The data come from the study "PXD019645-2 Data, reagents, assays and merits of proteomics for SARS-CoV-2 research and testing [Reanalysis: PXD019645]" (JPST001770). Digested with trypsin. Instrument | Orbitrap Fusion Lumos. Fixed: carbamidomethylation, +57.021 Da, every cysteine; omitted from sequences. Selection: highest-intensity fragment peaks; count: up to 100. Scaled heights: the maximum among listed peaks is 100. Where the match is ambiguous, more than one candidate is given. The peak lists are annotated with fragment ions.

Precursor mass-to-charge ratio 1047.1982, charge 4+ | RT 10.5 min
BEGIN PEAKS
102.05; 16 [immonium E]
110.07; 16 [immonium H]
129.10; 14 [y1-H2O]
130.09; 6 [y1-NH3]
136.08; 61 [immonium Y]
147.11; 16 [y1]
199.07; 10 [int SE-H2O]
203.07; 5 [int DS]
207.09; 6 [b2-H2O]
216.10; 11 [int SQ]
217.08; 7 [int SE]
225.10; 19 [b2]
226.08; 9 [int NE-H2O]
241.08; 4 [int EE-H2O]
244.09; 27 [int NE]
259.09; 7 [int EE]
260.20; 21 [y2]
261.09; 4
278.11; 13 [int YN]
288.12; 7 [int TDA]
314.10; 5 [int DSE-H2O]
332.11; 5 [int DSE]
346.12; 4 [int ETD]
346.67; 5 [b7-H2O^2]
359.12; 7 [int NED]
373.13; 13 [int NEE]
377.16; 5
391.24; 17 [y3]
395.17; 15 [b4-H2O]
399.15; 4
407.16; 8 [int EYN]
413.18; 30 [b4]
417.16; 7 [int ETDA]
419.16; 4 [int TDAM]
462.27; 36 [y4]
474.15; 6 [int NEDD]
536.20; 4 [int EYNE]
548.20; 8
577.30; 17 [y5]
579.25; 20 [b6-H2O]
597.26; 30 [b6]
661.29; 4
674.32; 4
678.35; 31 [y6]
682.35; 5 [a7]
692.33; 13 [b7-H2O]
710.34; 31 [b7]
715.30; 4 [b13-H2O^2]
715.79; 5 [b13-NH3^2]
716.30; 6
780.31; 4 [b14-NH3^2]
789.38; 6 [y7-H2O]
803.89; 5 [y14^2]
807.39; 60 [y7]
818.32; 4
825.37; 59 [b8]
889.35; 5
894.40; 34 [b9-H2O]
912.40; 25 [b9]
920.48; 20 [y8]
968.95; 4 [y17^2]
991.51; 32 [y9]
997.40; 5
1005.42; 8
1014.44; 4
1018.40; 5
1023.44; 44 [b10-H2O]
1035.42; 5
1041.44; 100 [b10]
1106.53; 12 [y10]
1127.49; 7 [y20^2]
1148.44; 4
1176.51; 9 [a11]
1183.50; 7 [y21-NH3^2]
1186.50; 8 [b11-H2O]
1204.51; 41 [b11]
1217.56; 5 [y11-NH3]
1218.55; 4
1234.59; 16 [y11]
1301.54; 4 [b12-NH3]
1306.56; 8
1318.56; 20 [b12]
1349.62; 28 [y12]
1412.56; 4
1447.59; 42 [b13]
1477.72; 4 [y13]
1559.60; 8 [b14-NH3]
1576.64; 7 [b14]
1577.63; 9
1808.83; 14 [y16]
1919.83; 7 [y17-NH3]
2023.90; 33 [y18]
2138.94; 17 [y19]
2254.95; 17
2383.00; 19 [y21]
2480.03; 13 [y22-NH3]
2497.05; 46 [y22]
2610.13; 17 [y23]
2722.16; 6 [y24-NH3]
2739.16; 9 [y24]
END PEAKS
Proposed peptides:
1. HSTSPSLDSEYNEELNEDDSQSDEKDQDAIETDAMIK [99%]
Error: +0.6 ppm | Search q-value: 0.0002 | Residues the ladder does not order: H1-S2, T3-S4, P5-S6, S22-D23